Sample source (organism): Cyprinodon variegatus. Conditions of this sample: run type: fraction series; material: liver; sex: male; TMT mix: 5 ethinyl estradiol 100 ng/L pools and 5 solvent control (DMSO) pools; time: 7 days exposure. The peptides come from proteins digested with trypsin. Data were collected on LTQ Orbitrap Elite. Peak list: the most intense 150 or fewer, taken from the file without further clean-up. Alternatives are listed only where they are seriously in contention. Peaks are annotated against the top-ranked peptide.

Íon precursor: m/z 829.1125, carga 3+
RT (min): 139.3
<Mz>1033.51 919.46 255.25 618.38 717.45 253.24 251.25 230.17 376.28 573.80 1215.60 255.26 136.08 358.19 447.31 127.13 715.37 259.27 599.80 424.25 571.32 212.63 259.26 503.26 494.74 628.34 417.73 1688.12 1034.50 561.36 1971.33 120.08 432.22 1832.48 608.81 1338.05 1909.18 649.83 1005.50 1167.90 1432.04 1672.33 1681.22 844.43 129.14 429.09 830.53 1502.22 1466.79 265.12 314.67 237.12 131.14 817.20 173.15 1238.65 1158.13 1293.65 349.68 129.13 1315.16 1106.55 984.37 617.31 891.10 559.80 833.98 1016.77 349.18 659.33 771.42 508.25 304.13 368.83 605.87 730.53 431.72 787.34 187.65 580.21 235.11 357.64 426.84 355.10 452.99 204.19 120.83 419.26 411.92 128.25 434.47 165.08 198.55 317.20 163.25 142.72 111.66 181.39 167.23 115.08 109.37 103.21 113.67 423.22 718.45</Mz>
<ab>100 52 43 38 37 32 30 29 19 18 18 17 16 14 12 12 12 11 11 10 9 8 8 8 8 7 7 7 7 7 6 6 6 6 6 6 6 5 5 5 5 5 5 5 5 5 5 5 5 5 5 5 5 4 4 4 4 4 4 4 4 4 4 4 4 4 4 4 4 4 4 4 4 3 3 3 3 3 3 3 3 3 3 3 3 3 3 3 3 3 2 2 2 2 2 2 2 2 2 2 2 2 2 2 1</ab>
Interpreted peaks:
ion	m/z
y1	376.28
y2	447.31
y3	561.36
y4	618.38
y5	717.45
b1	424.25
b1²⁺	212.63
b2	571.32
b3	628.34
b3²⁺	314.67
b4	715.37
b4²⁺	358.19
b5²⁺	431.72
b6	919.46
b7	1033.51
b8²⁺	573.80
b9²⁺	617.31
b4-H2O²⁺	349.18
b5-H2O	844.43
b7-H2O²⁺	508.25
b9-H2O	1215.60
b9-NH3²⁺	608.81
SF internal	235.11
TY-CO internal	237.12
TY internal	265.12
FGNL internal	432.22
Imm-F	120.08
Imm-Y	136.08
whole tag	230.17
tag reporter	127.13
tag reporter	129.13
tag reporter	129.14
tag reporter	131.14
y5 isotope	718.45
Leading candidate: [+229.1629]-H[+57.0215]FGSFGNLSTYASIVGNAK[+229.1629]
Match confidence: 90%
Modifications: a TMT 6/10/11-plex tag on the N-terminus, carbamidomethylation on H1 and a TMT 6/10/11-plex tag on K19; Formula: C107[13C]8H175N27[15N]2O32; Intensity explained: 55%; Bonds covered: 14 of 18; Taxon: Cyprinodon variegatus; Precursor neutral mass: 2484.316 Da; Stretches of unproven order: T10-I14